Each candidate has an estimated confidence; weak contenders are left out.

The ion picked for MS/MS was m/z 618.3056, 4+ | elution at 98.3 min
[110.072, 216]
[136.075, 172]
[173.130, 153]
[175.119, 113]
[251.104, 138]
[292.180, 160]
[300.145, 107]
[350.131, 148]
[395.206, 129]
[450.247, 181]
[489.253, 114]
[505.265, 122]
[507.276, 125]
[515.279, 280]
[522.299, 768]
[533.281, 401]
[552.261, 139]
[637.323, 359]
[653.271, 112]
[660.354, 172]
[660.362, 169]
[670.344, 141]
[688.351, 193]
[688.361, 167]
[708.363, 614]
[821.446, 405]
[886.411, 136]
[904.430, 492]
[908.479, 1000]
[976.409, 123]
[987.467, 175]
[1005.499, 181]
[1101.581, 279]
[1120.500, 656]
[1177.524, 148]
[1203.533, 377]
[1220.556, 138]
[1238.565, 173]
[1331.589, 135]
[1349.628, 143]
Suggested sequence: (+144.10)-FASTHTDTDTQNVSLADYLAR
Confidence in the match: firm, 99%
PTMs: an iTRAQ 4-plex tag on the N-terminus
Matched intensity: 73%
Bonds covered: 13 of 20
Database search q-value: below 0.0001
Source protein: Chaperone protein HtpG (htpG, B5EQZ5)
Neutral mass: 2469.193 Da
Peak assignments: y1 175.119, y4 522.299, y5 637.323, y6 708.363, y7 821.446, y8 908.479, b1 292.180, b3 450.247, b5 688.351, b6++ 395.206, b7 904.430, b9 1120.500, b11 1349.628, b4-H2O 533.281, b5-H2O 670.344, b7-H2O 886.411, b8-H2O 987.467, b10-H2O 1203.533, b11-H2O 1331.589, a5 660.354, int. ADY 350.131, imm(H) 110.072, imm(Y) 136.075

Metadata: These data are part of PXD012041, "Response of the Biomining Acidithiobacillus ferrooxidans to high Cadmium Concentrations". The sample material stems from Acidithiobacillus ferrooxidans ATCC 53993. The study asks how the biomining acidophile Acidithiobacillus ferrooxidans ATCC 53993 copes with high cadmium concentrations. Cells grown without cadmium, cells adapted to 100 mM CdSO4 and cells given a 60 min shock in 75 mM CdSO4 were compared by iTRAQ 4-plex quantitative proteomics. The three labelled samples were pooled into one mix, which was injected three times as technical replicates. Sample details: strain: ATCC 53993; material: cells; itraq mix: control (114), adapted to 100 mM CdSO4 (115), 60 min shock in 75 mM CdSO4 (116). Digestion enzyme: trypsin. Source instrument: TripleTOF 5600.